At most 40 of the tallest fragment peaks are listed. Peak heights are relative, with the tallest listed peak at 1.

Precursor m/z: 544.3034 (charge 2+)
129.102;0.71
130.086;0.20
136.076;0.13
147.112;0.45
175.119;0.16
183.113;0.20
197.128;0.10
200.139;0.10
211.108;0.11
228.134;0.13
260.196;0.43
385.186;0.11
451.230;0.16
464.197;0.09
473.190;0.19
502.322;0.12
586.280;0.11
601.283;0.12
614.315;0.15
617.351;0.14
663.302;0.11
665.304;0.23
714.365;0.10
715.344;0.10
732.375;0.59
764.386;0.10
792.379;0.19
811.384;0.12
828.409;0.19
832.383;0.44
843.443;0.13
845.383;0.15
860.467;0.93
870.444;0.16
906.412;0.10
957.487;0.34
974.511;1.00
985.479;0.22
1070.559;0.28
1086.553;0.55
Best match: LNKDDIELK, very strong
Precursor error: +0.1 ppm; Intensity explained: 62%; Protein: Phosphodiesterase (g.31097, A0A1B6GPX3); Measured neutral mass: 1086.592 Da
Annotated peaks: y1 (147.11) | y2 (260.20) | y4 (502.32) | y5 (617.35) | y6 (732.38) | y7 (860.47) | y8 (974.51) | b2 (228.13) | b5 (586.28) | b7 (828.41) | y1-H2O (129.10) | y1-NH3 (130.09) | y6-H2O (714.37) | y6-NH3 (715.34) | y7-NH3 (843.44) | y8-NH3 (957.49) | b2-NH3 (211.11) | b7-NH3 (811.38) | a2 (200.14) | internal-DDIE (473.19)

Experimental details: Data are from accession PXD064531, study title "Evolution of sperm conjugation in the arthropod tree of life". Sample details: organism: Cuerna striata; material: spermatostyles (pooled from several males); extract: SDS-PAGE gel slice, in-gel tryptic digest; fraction: gel slice 2. The digest was prepared with trypsin. Source instrument: Orbitrap Fusion Lumos.